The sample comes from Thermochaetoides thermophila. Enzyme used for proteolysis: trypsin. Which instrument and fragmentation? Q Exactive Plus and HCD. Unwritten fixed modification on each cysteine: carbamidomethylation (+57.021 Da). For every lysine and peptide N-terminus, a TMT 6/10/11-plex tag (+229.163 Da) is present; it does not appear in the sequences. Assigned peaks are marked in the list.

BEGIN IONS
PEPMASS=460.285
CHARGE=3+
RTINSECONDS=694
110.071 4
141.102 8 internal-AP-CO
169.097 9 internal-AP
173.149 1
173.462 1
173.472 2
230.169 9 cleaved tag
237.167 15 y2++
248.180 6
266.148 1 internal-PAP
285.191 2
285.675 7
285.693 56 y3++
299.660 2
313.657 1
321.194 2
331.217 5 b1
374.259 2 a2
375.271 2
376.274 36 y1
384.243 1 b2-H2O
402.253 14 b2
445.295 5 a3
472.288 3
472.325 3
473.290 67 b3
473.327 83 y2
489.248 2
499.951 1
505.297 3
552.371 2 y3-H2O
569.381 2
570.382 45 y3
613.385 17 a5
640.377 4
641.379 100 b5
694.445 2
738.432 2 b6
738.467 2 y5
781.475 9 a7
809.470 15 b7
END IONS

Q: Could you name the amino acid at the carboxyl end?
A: Lysine (K).

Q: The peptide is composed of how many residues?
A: It contains 10 residues.

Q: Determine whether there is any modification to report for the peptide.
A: No modifications to list.

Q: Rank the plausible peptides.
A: TAAPAPAPPK
Match probability: 99%
Runners-up: -

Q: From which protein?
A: dihydrolipoyllysine-residue succinyltransferase (CTHT_0048180, G0SAX9, Chaetomium thermophilum), residues 154 to 163.